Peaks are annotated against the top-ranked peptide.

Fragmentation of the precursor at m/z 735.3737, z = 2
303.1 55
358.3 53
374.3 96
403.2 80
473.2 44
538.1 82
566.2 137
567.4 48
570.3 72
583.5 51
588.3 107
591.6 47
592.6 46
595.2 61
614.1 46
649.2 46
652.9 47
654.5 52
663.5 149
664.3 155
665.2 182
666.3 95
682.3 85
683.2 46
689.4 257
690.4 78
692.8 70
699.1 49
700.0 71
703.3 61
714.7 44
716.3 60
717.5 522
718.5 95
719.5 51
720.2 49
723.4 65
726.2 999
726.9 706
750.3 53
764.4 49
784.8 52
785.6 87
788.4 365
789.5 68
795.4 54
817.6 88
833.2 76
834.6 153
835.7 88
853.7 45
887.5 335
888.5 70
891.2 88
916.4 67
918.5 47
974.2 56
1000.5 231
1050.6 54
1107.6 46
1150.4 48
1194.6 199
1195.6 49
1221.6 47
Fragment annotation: 303.1 is y3, 374.3 is y4, 473.2 is y5, 588.3 is y6, 689.4 is y7, 788.4 is y8, 887.5 is y9, 1050.6 is y10, 1107.6 is y11, 1194.6 is y12, 682.3 is b6, 570.3 is y6-H2O, 403.2 is b4-NH3, 566.2 is b5-NH3, 664.3 is b6-H2O, 665.2 is b6-NH3, 764.4 is b7-NH3, 1221.6 is b12-NH3, 726.2 is parent-H2O++, 666.3 is b6-NH3 M+1, 683.2 is b6 M+1, 690.4 is y7 M+1, 789.5 is y8 M+1, 888.5 is y9 M+1, 1195.6 is y12 M+1
Sequence: QFSGYVVTDVAAGR (0.99)
Modifications: none
Formula: C65H100N18O21
Theoretical neutral mass: 1468.7310 Da
Explained intensity: 50%
Bond coverage: 10 of 13

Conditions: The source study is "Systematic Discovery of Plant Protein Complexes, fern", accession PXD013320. The sample was obtained from Ceratopteris richardii. Experimental condition: run type: fraction series; material: frond extract; extract: native extract, size exclusion chromatography. Cleavage enzyme: trypsin. The experiment used Orbitrap Fusion as its mass spectrometer. The fragment scans are low resolution (about ±0.5 m/z).